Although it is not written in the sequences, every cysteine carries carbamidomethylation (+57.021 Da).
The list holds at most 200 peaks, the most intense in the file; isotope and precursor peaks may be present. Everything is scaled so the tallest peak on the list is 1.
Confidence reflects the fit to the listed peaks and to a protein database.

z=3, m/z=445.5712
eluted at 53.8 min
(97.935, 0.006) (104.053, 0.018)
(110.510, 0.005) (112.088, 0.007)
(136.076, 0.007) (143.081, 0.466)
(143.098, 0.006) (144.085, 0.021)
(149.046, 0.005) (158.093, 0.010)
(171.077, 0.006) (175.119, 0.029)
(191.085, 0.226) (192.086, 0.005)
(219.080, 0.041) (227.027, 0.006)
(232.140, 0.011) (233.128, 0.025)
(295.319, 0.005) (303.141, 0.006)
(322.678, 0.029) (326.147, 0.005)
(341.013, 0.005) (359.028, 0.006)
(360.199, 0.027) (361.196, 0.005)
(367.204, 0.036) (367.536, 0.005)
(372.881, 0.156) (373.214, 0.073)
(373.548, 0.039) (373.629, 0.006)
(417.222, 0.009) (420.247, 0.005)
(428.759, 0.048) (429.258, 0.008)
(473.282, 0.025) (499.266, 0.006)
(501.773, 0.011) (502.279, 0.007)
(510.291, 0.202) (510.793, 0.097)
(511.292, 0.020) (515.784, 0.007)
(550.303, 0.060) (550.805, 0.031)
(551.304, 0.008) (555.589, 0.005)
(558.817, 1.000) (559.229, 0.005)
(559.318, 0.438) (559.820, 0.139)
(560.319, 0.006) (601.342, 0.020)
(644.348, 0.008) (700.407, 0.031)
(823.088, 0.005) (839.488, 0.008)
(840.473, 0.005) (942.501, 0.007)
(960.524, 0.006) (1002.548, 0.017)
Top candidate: SMPYRVQIQGR, probability 99%
Calculated mass: 1333.6925 Da; Error: -0.5 ppm; Backbone bonds with an ion: 9 of 10; Precursor neutral mass: 1333.692 Da; Residues whose order the peaks leave open: S1-M2
Peak annotations:
| m/z | ion |
|---|---|
| 104.053 | imm. M |
| 112.088 | imm. R-NH3 |
| 136.076 | imm. Y |
| 158.093 | y1-NH3 |
| 175.119 | y1 |
| 191.085 | a2 |
| 192.086 | a2 iso1 |
| 219.080 | b2 |
| 232.140 | y2 |
| 360.199 | y3 |
| 372.881 | y9+++ |
| 373.214 | y9+++ iso1 |
| 373.548 | y9+++ iso2 |
| 417.222 | internal-PYR |
| 420.247 | y7-NH3++ |
| 428.759 | y7++ |
| 429.258 | y7++ iso1 |
| 473.282 | y4 |
| 501.773 | y8-NH3++ |
| 502.279 | y8-NH3++ iso1 |
| 510.291 | y8++ |
| 510.793 | y8++ iso1 |
| 511.292 | y8++ iso2 |
| 550.303 | y9-NH3++ |
| 550.805 | y9-NH3++ iso1 |
| 551.304 | y9-NH3++ iso2 |
| 558.817 | y9++ |
| 559.318 | y9++ iso1 |
| 559.820 | y9++ iso2 |
| 560.319 | y9++ iso3 |
| 601.342 | y5 |
| 644.348 | internal-PYRVQ |
| 700.407 | y6 |
| 839.488 | y7-NH3 |
| 1002.548 | y8-NH3 |

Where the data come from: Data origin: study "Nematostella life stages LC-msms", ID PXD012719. Organism of origin: Nematostella vectensis. Peptides were generated by digestion with trypsin. Instrument: Q Exactive (fragmentation by HCD).